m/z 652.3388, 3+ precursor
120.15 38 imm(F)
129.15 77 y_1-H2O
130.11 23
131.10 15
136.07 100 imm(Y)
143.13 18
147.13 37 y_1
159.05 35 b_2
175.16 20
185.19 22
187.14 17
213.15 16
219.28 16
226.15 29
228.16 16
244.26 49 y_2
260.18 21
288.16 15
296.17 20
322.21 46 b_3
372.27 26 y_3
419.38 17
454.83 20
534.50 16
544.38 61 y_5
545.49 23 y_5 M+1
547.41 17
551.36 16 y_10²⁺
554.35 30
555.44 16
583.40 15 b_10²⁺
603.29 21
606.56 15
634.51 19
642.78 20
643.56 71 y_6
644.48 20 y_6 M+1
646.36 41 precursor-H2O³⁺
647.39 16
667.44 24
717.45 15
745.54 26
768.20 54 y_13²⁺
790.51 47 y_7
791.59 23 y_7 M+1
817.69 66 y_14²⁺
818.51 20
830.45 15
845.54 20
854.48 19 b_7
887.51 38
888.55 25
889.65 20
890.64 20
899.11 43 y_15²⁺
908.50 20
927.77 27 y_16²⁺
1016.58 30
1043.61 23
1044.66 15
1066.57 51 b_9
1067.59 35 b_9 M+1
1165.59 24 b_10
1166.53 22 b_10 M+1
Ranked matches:
1. TGYVYRNPDVFVGDKPK: 0.99
Modifications: none
Molecular formula: C90H135N23O26
Share of listed intensity explained: 58%
Bonds covered: 12 of 16
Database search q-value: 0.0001
Source protein: Class II aldolase/adducin N-terminal domain-containing protein (A0A913WXE9)
Protein positions: 360-376
Precursor neutral mass: 1953.995 Da
Order not fixed by the main ion series: Y5-N7, P8-D9, G13-D14

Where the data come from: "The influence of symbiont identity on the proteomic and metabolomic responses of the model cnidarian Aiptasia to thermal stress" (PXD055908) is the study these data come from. The biological source of the sample is Exaiptasia diaphana. Sample details: material: host tissue fraction (symbionts removed). The digest was prepared with trypsin. Tandem mass spectra were obtained on Orbitrap Fusion Lumos by means of HCD fragmentation. The fragment scans are low resolution (about ±0.5 m/z).